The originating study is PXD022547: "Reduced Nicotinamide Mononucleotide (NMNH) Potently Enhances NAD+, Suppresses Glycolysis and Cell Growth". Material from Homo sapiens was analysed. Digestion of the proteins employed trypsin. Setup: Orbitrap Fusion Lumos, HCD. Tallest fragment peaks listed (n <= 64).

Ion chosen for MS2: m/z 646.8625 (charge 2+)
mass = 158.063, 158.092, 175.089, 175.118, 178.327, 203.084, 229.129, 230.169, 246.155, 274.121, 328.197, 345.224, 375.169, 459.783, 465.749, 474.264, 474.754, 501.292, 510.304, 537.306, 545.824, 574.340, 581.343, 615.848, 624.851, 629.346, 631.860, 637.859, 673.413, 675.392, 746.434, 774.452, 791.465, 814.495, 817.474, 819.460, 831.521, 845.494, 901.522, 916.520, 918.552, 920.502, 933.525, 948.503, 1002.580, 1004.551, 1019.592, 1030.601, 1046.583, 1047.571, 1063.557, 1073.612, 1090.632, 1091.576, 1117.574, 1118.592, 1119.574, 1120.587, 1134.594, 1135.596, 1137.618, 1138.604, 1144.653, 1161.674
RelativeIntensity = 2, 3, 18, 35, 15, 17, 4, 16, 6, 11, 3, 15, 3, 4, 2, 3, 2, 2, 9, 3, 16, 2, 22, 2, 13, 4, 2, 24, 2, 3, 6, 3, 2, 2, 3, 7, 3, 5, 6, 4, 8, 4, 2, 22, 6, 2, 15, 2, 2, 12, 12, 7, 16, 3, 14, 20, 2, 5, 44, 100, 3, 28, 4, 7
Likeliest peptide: MAATSK[TMT6plex]EVAR
Confidence: firm
Modifications: a TMT 6/10/11-plex tag on K6 | Calculated mass: 1291.7121 Da | Precursor mass error: -1.3 ppm | Explained intensity: 56% | Bonds covered: 9 of 9 | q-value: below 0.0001 | Order not fixed by the main ion series: none
Fragment ions: 175.118 = y1; 246.155 = y2; 345.224 = y3; 474.264 = y4; 831.521 = y5; 918.552 = y6; 459.783 = y6²⁺; 1019.592 = y7; 510.304 = y7²⁺; 1090.632 = y8; 545.824 = y8²⁺; 1161.674 = y9; 581.343 = y9²⁺; 203.084 = b2; 274.121 = b3; 375.169 = b4; 819.460 = b6; 948.503 = b7; 474.754 = b7²⁺; 1047.571 = b8; 1118.592 = b9; 158.092 = y1-NH3; 229.129 = y2-NH3; 328.197 = y3-NH3; 814.495 = y5-NH3; 901.522 = y6-NH3; 1002.580 = y7-NH3; 501.292 = y7-H2O²⁺; 1073.612 = y8-NH3; 537.306 = y8-NH3²⁺; 1144.653 = y9-NH3; 465.749 = b7-H2O²⁺; 175.089 = a2; 791.465 = a6; 920.502 = a7; 637.859 = p-H2O²⁺; 574.340 = int. SK[TMT6plex]E; 230.169 = tag ion